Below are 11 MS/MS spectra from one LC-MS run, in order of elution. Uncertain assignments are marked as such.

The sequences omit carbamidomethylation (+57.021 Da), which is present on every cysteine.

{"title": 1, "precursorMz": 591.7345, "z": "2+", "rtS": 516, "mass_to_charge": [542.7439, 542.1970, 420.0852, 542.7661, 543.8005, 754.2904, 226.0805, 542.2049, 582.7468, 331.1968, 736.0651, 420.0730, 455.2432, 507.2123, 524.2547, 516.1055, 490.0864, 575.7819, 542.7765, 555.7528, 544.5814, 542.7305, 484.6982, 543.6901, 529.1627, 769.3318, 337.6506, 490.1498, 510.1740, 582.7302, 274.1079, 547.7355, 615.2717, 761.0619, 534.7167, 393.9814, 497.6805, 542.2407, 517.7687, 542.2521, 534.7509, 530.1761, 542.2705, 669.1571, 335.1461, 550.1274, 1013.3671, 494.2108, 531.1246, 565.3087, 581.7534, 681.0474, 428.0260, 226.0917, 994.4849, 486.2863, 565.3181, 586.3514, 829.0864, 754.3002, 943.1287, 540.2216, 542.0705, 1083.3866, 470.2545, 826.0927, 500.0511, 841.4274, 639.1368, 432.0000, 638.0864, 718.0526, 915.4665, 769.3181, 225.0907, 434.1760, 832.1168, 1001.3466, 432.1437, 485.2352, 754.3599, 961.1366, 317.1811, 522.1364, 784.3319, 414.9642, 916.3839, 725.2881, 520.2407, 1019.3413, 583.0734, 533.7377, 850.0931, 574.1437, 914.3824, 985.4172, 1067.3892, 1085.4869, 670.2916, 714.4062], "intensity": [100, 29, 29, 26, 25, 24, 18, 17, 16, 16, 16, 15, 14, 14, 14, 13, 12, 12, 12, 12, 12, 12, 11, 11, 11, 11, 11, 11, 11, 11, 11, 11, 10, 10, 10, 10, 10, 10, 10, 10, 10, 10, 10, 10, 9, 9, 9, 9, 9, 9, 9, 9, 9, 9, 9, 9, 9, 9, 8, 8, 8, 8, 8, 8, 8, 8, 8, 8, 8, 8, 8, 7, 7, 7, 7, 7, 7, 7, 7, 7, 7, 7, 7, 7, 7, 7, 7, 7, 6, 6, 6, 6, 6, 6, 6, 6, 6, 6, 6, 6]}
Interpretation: VAY[+79.9663]DRS[+79.9663]PSK, probable
PTMs: phosphorylation on Y3 and phosphorylation on S6; Protein's organism: Homo sapiens; Order not fixed by the main ion series: A2-Y3, R5-S6, P7-K9
Assignments: y3 = 331.1968, b4 = 529.1627, y8^2+ = 542.1970, p-H3PO4^2+ = 542.7439, p-H2O^2+ = 582.7302, b6-H3PO4 = 754.2904, y6 = 769.3181, y7-H3PO4 = 914.3824, y8-H3PO4 = 985.4172, y8 = 1083.3866

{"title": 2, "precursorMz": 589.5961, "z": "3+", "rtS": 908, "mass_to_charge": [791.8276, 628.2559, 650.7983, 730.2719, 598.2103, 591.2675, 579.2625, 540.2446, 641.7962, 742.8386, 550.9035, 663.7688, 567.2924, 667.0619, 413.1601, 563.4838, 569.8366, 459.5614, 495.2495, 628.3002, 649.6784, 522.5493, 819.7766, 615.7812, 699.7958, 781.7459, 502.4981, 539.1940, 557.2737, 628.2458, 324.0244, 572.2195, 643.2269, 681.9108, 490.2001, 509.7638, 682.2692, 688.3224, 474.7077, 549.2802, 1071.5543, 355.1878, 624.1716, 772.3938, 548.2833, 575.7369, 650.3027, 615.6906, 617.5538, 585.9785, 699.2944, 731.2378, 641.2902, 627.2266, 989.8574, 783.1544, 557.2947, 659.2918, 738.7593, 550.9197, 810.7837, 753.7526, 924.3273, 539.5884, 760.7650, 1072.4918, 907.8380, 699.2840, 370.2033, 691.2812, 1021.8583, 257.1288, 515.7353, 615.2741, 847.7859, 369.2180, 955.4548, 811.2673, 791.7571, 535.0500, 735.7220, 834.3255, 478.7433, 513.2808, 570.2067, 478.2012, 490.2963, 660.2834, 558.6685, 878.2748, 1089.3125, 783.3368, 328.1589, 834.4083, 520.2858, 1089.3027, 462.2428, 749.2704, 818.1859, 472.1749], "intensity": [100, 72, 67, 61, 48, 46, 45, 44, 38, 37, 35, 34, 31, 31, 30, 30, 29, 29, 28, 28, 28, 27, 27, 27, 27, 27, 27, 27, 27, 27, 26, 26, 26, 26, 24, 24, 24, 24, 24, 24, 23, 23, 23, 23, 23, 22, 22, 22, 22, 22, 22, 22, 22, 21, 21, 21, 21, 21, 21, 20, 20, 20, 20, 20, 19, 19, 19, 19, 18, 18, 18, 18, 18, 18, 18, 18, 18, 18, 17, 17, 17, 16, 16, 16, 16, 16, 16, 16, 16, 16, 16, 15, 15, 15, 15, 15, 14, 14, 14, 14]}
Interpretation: ALGQAASDNS[+79.9663]GPEDAKR, likely / ALGQAAS[+79.9663]DNSGPEDAKR, unlikely
Localization is not certain.
Assignments (first sequence): b4 = 370.2033, b6-NH3 = 495.2495, y10-H2O^2+ = 575.7369, y11-H3PO4^2+ = 579.2625, y11^2+ = 628.2559, y13-H3PO4^2+ = 650.3027, y12^2+ = 663.7688, y13^2+ = 699.2840, y15-H3PO4^2+ = 742.8386, y7 = 772.3938, y15^2+ = 791.8276, y9-H3PO4 = 955.4548

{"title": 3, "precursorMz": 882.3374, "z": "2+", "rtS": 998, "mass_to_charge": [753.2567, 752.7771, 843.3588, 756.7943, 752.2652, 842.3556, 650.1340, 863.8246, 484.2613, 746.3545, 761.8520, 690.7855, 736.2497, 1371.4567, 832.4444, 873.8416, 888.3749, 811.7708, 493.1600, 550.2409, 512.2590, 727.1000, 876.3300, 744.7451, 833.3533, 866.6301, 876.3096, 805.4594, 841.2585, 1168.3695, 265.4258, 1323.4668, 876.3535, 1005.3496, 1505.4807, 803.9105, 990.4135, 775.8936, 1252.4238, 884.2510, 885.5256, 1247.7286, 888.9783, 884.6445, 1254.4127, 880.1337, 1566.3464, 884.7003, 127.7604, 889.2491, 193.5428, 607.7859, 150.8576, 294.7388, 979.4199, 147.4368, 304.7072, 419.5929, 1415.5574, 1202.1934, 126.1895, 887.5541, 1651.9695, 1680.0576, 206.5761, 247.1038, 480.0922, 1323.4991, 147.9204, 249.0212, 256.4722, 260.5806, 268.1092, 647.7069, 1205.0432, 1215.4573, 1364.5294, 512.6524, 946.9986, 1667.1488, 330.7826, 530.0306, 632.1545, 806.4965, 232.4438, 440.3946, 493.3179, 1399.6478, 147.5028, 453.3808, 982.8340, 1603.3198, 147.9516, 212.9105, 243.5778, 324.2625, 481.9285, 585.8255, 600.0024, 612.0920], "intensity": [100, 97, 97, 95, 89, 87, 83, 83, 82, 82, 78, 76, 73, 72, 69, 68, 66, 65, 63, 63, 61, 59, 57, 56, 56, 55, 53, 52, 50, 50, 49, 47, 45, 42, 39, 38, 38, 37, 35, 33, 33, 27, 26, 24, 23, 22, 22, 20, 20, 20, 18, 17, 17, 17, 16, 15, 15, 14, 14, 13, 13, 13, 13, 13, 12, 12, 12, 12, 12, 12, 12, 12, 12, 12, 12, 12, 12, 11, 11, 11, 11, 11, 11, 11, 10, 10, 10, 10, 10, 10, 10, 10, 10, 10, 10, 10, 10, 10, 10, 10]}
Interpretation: FINHSCEPNCY[+79.9663]SR, probable
PTMs: phosphorylation on Y11; Protein's organism: Homo sapiens; Order not fixed by the main ion series: F1-I2, N3-H4, S5-C6, P8-N9, C10-R13
Assignments: b4 = 512.2590, b9^2+ = 550.2409, y11^2+ = 752.2652, p-H3PO4^2+ = 833.3533, p-NH3^2+ = 873.8416, y6 = 876.3096, b7 = 888.3749, y7 = 1005.3496, y9 = 1252.4238, y10-H2O = 1371.4567

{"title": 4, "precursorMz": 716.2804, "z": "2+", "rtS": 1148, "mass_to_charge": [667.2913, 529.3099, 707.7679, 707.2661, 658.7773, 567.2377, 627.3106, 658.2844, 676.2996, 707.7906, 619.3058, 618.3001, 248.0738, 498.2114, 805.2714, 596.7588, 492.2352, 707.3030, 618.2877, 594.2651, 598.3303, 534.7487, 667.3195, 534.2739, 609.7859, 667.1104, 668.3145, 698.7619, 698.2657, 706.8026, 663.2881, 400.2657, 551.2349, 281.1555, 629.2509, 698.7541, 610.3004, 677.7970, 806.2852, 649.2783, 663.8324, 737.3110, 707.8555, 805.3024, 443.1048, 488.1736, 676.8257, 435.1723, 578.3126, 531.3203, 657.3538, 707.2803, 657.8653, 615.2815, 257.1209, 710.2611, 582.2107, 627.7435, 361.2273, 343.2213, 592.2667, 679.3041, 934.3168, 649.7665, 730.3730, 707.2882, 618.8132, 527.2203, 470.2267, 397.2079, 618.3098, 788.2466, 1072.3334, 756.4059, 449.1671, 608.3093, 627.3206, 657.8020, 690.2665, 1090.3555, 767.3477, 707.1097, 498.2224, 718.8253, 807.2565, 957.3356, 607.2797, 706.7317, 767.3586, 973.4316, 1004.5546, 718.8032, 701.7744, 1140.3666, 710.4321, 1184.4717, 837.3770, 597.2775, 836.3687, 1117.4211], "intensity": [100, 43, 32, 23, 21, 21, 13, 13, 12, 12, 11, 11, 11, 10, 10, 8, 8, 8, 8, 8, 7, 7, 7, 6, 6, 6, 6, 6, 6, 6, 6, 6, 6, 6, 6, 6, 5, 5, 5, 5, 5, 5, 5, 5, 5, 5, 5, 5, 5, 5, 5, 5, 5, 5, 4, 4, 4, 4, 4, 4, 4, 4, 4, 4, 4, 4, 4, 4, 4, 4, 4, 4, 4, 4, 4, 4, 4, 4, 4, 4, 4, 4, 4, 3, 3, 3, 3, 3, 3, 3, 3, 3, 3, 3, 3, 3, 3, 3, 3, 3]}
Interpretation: CSLHS[+79.9663]AS[+79.9663]PASVR, confident
PTMs: phosphorylation on S5 and phosphorylation on S7; Protein's organism: Homo sapiens; Order not fixed by the main ion series: C1-S2, L3-H4, A6-S7, P8-R12
Assignments: b2 = 248.0738, b4 = 498.2114, y5 = 529.3099, b5-H3PO4 = 567.2377, y6-H3PO4 = 598.3303, y11-NH3^2+ = 627.7435, p-H3PO4^2+ = 667.2913, p-H2O^2+ = 707.2661, p-NH3^2+ = 707.7679, y7 = 767.3477, b7-H3PO4 = 805.2714, y8-H3PO4 = 836.3687, y8-H3PO4 isotope = 837.3770, y9-H3PO4 = 973.4316, b10-H2O = 1140.3666, y10 = 1184.4717

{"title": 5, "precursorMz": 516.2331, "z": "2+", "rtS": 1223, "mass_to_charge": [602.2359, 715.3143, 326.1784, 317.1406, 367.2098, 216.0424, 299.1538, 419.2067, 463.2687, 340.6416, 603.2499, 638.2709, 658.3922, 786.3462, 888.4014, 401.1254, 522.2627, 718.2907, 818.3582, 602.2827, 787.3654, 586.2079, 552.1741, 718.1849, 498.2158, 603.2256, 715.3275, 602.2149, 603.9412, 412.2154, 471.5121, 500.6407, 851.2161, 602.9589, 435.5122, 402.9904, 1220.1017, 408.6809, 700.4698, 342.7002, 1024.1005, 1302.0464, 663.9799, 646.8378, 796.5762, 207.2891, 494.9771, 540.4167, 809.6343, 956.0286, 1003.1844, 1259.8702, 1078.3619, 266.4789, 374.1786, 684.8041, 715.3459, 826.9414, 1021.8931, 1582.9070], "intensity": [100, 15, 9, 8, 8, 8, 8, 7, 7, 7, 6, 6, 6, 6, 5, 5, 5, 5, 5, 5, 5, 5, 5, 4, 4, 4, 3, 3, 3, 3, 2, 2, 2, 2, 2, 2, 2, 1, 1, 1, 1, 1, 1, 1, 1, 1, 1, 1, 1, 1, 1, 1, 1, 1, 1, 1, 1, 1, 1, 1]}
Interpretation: SGTALPSY[+79.9663]R, probable
PTMs: phosphorylation on Y8; Protein's organism: Homo sapiens; Order not fixed by the main ion series: S1-T3, P6-R9
Assignments: Imm-Y(ph) = 216.0424, b4 = 317.1406, y2-NH3 = 401.1254, b5-H2O = 412.2154, y4 = 602.2359, y5 = 715.3143, y6 = 786.3462

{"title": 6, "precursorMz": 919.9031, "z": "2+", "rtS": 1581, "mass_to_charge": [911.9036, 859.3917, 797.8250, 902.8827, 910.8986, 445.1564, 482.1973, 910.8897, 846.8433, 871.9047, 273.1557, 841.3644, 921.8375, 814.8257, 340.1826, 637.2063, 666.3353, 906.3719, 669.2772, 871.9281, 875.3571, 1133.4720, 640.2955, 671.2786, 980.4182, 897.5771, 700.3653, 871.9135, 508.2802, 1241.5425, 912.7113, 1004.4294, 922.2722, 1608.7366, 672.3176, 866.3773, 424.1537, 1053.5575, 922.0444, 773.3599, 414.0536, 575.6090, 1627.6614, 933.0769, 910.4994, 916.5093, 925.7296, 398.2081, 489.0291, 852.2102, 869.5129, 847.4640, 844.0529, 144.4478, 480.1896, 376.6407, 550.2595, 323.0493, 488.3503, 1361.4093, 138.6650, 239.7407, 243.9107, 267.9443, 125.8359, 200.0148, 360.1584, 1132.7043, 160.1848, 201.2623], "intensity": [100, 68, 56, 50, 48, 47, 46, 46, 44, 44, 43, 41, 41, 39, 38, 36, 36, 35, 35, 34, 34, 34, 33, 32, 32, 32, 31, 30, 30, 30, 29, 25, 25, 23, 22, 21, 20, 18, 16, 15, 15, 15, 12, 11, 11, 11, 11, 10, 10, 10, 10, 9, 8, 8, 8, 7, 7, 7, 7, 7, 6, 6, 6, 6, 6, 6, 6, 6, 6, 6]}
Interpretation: TESNQEVANPEHY[+79.9663]IK, possible / PYRDREPHGY[+79.9663]SPER, unlikely
More than one peptide fits the precursor and some of the fragments.
Assignments (first sequence): y7-NH3^2+ = 482.1973, y4 = 640.2955, b6-H2O = 671.2786, b8-H2O = 841.3644, b14^2+ = 846.8433, b8 = 859.3917, y6 = 866.3773, p-H2O^2+ = 910.8986, y7 = 980.4182, y13 = 1608.7366

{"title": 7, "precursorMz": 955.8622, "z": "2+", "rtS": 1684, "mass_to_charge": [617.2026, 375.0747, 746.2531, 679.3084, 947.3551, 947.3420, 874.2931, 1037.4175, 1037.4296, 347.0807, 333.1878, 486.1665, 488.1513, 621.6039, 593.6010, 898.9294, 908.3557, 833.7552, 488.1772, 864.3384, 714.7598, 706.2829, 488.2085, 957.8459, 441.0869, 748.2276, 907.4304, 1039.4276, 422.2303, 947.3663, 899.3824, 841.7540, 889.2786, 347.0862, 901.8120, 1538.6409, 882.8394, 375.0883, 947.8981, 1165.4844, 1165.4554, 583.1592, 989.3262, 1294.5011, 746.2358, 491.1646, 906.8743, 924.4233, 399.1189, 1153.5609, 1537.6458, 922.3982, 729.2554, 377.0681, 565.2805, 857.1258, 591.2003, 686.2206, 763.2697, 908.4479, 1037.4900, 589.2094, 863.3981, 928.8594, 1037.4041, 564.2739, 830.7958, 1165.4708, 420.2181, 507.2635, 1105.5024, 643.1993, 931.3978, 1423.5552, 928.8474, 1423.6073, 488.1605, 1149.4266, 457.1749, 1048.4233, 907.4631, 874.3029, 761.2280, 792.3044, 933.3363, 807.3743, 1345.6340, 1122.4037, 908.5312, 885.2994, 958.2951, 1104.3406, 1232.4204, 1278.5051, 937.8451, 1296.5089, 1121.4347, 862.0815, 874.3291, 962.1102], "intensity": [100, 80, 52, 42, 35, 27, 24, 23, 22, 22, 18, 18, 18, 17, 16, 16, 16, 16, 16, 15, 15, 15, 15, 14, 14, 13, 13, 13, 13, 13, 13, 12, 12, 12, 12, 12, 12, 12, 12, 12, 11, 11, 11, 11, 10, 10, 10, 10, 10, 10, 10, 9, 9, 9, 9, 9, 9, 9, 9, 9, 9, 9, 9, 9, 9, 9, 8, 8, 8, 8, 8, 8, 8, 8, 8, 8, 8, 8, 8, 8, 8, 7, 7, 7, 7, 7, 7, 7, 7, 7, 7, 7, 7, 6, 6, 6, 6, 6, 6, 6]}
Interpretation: MY[+79.9663]IEEQDDQDGSSWK, confident
PTMs: phosphorylation on Y2; Protein's organism: Homo sapiens; Order not fixed by the main ion series: M1-Y2, W14-K15
Assignments: y2 = 333.1878, a2 = 347.0807, b2 = 375.0747, y3 = 420.2181, b3 = 488.1605, y4 = 507.2635, y5 = 564.2739, a4 = 589.2094, b4 = 617.2026, y6 = 679.3084, b5 = 746.2531, y7 = 807.3743, b6 = 874.3029, p-H3PO4^2+ = 906.8743, y8 = 922.3982, p-NH3^2+ = 947.3420, b7 = 989.3262, y9 = 1037.4175, b8 = 1104.3406, y10 = 1165.4708, b9 = 1232.4204, y11 = 1294.5011, y12 = 1423.5552

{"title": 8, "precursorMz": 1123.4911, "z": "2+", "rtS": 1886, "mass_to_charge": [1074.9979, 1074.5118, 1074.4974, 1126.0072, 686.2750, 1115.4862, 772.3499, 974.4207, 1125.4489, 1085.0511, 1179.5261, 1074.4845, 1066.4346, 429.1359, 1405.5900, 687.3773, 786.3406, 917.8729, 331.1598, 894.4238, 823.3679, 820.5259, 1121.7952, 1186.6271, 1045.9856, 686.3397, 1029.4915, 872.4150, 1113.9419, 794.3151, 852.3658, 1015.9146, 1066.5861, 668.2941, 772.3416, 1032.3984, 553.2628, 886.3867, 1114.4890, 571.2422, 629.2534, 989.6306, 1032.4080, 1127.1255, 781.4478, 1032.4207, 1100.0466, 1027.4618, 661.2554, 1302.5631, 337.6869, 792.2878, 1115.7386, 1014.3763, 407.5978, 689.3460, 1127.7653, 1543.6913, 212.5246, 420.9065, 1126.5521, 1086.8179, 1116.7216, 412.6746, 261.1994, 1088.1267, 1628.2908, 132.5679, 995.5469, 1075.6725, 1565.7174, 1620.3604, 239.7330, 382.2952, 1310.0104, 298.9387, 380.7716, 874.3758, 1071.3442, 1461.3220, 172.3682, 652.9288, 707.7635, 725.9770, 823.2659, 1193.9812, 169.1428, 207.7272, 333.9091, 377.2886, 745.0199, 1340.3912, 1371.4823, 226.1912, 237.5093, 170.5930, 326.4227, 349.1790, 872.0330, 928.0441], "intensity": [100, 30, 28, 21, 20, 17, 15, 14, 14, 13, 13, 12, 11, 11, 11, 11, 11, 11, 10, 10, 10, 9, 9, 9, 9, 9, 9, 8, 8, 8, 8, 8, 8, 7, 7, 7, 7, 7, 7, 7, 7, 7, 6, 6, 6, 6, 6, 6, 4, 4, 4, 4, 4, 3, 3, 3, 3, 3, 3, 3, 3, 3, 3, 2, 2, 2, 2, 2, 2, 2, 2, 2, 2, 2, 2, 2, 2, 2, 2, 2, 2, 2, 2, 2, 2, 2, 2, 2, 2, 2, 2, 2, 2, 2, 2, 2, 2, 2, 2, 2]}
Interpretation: GPLNSESSNQSLCSVGSLS[+79.9663]DK, probable
PTMs: phosphorylation on S19; Protein's organism: Homo sapiens; Order not fixed by the main ion series: G1-S8, Q10-L12, C13-V15, S17-L18, S19-K21
Assignments: y3-H3PO4 = 331.1598, y3 = 429.1359, y5 = 629.2534, b7-NH3 = 668.2941, y6 = 686.2750, y7-H3PO4 = 687.3773, b8 = 772.3499, b9 = 886.3867, y9 = 1032.4080, y20-H3PO4^2+ = 1045.9856, p-H3PO4^2+ = 1074.4974, p-H2O^2+ = 1114.4890, b15-NH3 = 1543.6913

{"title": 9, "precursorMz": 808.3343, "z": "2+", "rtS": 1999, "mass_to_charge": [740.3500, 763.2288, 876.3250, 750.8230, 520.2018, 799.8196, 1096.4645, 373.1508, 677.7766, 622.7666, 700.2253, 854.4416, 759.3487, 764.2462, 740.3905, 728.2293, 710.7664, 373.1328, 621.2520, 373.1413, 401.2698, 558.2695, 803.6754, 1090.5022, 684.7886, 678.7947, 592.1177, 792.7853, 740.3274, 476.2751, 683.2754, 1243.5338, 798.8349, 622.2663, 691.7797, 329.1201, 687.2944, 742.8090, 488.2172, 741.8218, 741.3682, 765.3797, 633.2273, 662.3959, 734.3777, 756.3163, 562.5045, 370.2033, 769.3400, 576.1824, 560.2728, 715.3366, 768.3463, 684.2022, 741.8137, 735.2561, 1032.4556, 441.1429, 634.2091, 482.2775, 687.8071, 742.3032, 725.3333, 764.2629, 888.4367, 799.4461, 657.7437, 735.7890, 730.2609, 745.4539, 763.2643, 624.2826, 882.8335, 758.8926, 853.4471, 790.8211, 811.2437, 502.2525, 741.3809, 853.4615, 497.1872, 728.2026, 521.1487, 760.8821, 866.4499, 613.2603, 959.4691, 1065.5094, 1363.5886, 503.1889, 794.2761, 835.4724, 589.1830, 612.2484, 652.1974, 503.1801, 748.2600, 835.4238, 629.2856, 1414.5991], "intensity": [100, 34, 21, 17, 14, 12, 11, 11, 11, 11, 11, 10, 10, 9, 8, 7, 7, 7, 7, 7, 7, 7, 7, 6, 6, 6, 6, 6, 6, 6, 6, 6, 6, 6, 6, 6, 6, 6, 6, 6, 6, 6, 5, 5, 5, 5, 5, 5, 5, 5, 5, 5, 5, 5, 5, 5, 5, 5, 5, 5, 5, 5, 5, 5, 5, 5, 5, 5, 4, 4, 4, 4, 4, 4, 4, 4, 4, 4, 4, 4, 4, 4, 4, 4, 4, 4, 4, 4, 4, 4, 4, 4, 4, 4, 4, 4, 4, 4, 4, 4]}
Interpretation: DQEFY[+79.9663]IPY[+79.9663]RPK, confident
PTMs: phosphorylation on Y5 and phosphorylation on Y8; Protein's organism: Homo sapiens; Order not fixed by the main ion series: Q2-E3, P7-K11
Assignments: b3 = 373.1328, b4-NH3 = 503.1801, b4 = 520.2018, y8^2+ = 622.2663, y9-H2O^2+ = 677.7766, y5 = 740.3500, y10-H2O^2+ = 741.8137, y10-NH3^2+ = 742.3032, y10-NH3^2+ isotope = 742.8090, y10^2+ = 750.8230, p-H3PO4^2+ = 759.3487, b5 = 763.2288, p-NH3^2+ = 799.8196, y6 = 853.4471, b6 = 876.3250, y7 = 1096.4645, y8 = 1243.5338

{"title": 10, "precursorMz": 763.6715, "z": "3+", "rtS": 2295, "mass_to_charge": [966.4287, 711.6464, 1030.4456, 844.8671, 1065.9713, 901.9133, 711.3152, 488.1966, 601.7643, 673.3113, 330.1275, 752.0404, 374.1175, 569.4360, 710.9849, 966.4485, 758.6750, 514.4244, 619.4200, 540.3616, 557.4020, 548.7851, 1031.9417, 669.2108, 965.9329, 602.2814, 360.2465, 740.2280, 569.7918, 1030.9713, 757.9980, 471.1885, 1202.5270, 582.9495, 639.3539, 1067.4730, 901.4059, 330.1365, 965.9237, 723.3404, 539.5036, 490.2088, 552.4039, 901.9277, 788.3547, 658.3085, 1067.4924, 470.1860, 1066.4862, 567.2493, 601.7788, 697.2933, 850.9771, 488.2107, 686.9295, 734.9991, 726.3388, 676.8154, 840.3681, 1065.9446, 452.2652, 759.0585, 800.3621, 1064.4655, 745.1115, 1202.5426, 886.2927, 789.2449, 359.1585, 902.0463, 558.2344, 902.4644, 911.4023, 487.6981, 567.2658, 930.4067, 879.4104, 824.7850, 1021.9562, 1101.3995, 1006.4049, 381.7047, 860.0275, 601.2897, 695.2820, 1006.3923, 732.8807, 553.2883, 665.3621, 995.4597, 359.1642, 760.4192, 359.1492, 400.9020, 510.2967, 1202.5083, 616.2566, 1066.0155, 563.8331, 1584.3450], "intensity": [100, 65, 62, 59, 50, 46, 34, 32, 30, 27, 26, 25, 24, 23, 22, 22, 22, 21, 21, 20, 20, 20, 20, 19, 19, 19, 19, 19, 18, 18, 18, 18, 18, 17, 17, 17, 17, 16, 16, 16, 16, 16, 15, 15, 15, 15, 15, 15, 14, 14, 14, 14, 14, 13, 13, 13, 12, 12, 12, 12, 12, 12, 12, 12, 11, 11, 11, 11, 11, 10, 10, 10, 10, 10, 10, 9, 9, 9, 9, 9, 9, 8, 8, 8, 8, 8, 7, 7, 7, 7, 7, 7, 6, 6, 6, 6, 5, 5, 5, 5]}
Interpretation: SAAEELDEEIPVSSHY[+79.9663]FASK, probable
PTMs: phosphorylation on Y16; Protein's organism: Homo sapiens; Order not fixed by the main ion series: S1-A2, D7-E9, P11-V12, S13-H15, Y16-K20
Assignments: AEE internal = 330.1275, b4 = 359.1585, DEE internal = 374.1175, b5-H2O = 470.1860, b5 = 488.1966, b6 = 601.2897, y10^2+ = 601.7643, y11^2+ = 658.3085, y5 = 695.2820, y18^3+ = 710.9849, y18^3+ isotope = 711.3152, y18^3+ 2nd isotope = 711.6464, p-NH3^3+ = 757.9980, y14^2+ = 844.8671, y15^2+ = 901.4059, y16^2+ = 965.9237, y8 = 1006.4049, y17^2+ = 1030.4456, y18^2+ = 1065.9713, y10 = 1202.5270

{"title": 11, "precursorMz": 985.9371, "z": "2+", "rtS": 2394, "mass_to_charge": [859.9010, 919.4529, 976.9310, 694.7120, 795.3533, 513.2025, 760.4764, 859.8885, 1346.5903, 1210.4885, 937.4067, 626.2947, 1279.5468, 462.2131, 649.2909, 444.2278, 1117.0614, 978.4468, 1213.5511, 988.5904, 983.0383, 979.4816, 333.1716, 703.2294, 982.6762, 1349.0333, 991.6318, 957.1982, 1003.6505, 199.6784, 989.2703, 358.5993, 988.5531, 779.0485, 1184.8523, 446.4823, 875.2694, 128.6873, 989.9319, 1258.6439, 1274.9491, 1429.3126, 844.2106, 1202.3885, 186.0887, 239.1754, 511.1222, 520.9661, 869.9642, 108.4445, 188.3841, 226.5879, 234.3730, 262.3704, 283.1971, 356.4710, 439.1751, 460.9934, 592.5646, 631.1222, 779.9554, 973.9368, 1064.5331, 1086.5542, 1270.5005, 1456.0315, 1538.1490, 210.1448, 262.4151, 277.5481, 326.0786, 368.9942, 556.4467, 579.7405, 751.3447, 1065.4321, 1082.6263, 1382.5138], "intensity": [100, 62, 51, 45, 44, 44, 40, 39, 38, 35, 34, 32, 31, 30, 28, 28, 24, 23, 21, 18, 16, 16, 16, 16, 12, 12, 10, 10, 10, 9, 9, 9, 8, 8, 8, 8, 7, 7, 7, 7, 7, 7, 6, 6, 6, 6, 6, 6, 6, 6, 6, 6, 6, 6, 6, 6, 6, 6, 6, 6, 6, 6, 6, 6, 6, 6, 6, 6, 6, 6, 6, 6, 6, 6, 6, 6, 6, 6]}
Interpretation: DHPYIQY[+79.9663]NVLWEEGK, probable
PTMs: phosphorylation on Y7; Protein's organism: Homo sapiens; Order not fixed by the main ion series: D1-H2, P3-Y4, Q6-V9, L10-W11, E13-K15
Assignments: y3 = 333.1716, y4 = 462.2131, b4 = 513.2025, b5 = 626.2947, y13^2+ = 859.9010, p-H2O^2+ = 976.9310, b9 = 1210.4885

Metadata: Sample species: Homo sapiens. Recorded for this sample: strain: HEK293T; material: cell lysate; extract: TiO2 phosphopeptide enrichment. The protein sample was treated with trypsin for digestion.